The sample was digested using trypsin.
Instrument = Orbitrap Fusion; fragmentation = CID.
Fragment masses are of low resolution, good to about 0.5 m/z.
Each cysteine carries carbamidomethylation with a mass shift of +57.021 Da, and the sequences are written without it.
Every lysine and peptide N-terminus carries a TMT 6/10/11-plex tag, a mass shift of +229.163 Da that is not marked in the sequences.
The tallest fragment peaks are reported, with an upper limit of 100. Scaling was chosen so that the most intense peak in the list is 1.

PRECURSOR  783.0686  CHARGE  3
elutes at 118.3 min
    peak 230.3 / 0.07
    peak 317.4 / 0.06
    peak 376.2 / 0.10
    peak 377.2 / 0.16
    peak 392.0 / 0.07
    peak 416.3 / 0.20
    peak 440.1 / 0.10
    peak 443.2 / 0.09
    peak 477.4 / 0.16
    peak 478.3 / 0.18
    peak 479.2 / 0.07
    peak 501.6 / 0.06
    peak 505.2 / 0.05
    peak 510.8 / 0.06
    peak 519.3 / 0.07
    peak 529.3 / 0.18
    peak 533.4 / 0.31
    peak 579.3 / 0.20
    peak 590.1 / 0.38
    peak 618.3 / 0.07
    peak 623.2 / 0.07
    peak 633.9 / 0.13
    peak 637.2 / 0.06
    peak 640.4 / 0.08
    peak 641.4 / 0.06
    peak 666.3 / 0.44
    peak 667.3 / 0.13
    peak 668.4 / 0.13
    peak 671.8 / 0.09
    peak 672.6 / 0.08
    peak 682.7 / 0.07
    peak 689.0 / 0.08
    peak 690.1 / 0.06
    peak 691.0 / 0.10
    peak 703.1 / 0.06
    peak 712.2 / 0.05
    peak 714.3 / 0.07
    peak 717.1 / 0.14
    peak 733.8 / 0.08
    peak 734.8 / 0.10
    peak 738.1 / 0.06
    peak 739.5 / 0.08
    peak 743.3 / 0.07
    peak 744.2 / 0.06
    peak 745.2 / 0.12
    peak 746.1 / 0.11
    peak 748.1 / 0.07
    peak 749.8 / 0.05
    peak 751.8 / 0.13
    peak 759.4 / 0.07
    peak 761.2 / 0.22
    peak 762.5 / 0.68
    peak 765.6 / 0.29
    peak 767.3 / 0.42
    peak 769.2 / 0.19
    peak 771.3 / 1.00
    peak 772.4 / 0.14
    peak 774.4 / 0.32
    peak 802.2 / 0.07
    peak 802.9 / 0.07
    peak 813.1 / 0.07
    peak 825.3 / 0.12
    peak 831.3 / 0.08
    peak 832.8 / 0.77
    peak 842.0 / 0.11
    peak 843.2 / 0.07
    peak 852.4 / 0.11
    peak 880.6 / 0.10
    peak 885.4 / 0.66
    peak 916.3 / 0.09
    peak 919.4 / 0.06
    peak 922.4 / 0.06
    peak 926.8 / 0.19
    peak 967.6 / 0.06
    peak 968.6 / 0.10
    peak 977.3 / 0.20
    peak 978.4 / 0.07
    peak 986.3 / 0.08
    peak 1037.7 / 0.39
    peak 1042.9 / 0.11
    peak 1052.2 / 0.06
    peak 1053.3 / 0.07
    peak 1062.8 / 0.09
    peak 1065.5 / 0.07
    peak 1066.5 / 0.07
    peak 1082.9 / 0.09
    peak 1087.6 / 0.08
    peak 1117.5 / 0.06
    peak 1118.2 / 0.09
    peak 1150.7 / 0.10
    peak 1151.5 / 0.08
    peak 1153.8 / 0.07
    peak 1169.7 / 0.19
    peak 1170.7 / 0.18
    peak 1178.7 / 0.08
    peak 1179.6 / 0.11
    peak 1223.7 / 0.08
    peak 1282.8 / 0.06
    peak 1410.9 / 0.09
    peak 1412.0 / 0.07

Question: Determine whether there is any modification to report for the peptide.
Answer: No, none to report.

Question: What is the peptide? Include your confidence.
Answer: VGGPQNPWISDSTLSTTMAR 0.99

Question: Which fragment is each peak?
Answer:
ion	m/z
y3	377.2
b3	443.2
y4	478.3
y4 isotope	479.2
y5	579.3
b9 2+	590.1
a5	640.4
y6	666.3
y6 isotope	667.3
b11 2+	691.0
y13 2+ or b12 2+	734.8
y14-H2O 2+	774.4
b14-H2O 2+	832.8
y8	880.6
b15 2+	885.4
y9	967.6
b8	1065.5
b9	1178.7

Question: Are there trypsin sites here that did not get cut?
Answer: None.

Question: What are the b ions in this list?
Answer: b3, b8, b9, b11 and b15.

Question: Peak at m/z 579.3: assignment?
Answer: m/z 579.3 is assigned as y5, that is, the last 5 residues (TTMAR), charge 1+.